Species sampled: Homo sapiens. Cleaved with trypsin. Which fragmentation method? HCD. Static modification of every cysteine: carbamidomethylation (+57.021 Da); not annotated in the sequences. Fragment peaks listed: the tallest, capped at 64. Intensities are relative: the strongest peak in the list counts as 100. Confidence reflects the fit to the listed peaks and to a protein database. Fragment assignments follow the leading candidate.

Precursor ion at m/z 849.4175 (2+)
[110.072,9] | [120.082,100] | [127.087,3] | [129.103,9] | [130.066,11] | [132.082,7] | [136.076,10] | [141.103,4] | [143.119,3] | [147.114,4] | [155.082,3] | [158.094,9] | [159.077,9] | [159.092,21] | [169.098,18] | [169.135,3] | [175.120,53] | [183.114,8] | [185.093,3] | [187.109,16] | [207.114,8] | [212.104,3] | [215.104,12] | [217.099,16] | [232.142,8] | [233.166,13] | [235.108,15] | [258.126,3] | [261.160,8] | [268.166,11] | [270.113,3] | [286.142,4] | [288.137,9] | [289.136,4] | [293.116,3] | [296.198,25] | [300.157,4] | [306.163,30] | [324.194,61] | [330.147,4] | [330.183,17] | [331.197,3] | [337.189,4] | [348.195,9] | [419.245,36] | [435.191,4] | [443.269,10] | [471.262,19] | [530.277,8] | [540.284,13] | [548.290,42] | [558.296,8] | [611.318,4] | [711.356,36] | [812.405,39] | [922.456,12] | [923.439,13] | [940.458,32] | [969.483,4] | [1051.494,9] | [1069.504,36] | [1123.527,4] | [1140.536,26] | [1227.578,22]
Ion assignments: 120.082 is imm F; 324.194 is b3; 175.120 is y1; 548.290 is y4; 812.405 is y6; 419.245 is y3; 1069.504 is y8; 711.356 is y5; 940.458 is y7; 306.163 is y2; 1140.536 is y9; 296.198 is a3; 1227.578 is y10; 471.262 is b4; 330.183 is int(IFS-H2O); 217.099 is int(FS-H2O); 235.108 is int(FS); 540.284 is b5-H2O; 233.166 is int(IF-CO); 923.439 is y7-NH3; 922.456 is y7-H2O; 443.269 is a4; 136.076 is imm Y; 1051.494 is y8-H2O; 159.077 is int(SA); 158.094 is y1-NH3; 348.195 is int(IFS); 261.160 is int(IF); 183.114 is a2; 207.114 is int(FS-CO); 558.296 is b5; 530.277 is y4-H2O; 969.483 is b9-H2O; 435.191 is int(FSAE); 611.318 is b6-H2O; 289.136 is y2-NH3; 1123.527 is y9-NH3; 293.116 is int(YE)
Proposed peptides:
#1 (pyro)-QVIFSAEQTYELMR	99%
Modified residues: cyclisation to pyroglutamate on the N-terminus; Formula: C76H116N18O24S; Cleavages seen: 11 of 13; Protein match: Nuclear pore complex protein Nup85 (NUP85, Q9BW27); Measured neutral mass: 1696.820 Da; Order not shown by the fragments: Q1-I3